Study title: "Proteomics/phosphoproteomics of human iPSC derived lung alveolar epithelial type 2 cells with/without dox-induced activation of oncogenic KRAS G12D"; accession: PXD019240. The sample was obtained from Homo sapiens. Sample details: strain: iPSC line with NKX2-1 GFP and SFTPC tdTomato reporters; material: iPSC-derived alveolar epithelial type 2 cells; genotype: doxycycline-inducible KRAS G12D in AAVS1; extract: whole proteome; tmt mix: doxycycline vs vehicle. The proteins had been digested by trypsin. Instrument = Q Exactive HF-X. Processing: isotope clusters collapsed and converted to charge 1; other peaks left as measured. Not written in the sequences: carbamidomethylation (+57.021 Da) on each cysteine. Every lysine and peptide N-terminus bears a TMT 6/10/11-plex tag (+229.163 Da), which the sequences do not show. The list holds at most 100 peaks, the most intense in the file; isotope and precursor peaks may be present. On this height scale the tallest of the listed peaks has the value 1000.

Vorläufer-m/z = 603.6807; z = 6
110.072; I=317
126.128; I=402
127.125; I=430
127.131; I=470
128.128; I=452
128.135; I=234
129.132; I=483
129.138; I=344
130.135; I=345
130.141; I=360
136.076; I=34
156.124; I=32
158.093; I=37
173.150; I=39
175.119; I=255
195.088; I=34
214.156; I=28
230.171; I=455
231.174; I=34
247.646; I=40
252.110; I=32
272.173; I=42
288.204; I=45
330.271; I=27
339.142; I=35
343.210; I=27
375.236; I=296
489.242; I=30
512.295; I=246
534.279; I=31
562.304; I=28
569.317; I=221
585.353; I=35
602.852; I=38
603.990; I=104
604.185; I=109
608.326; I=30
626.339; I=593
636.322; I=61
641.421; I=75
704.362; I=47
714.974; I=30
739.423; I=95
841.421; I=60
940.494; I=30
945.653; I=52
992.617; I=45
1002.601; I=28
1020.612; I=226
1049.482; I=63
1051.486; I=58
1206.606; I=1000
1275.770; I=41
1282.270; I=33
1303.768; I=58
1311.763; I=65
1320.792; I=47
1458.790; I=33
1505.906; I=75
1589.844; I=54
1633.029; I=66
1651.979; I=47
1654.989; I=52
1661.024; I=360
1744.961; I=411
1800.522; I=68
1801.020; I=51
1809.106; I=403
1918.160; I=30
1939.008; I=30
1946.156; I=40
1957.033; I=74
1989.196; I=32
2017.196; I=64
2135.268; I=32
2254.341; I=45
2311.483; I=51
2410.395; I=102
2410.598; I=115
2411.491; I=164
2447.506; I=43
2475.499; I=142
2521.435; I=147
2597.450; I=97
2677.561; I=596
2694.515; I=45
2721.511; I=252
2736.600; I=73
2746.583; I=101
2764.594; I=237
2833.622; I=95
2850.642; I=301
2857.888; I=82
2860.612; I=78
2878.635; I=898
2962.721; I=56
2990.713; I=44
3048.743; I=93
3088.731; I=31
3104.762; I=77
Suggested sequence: TSSGTKPSVKPTSATKSDSNLGGHSIR 0.99
Mods: only the fixed ones | Chemical formula: C143[13C]16H270N40[15N]4O50 | Theoretical neutral mass: 3616.0356 Da | Error: +1.4 ppm | Intensity explained: 69% | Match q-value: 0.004 | Species: Homo sapiens
Assigned peaks:
110.072  H immonium
126.128  reporter
127.125  reporter
127.131  reporter
128.128  reporter
128.135  reporter
129.132  reporter
129.138  reporter
130.135  reporter
130.141  reporter
158.093  y1-NH3
175.119  y1
195.088  GH internal
230.171  whole tag
231.174  whole tag isotope
247.646  y4-H2O++
252.110  GGH internal
288.204  y2
339.142  GGHS internal
375.236  y3
512.295  y4
562.304  b4
569.317  y5
608.326  y6-H2O
626.339  y6
641.421  KPSV internal
739.423  y7
940.494  y9
992.617  a6
1002.601  b6-H2O
1020.612  b6
1275.770  a9
1303.768  b9
1633.029  a10
1661.024  b10
1918.160  a13
1939.008  y17-H2O
1946.156  b13
1957.033  y17
1989.196  a14
2017.196  b14
2447.506  a16
2475.499  b16
2597.450  y21
2677.561  b18
2736.600  a19
2746.583  b19-H2O
2764.594  b19
2850.642  a20
2860.612  b20-H2O
2878.635  b20
3048.743  b22
3088.731  b23-NH3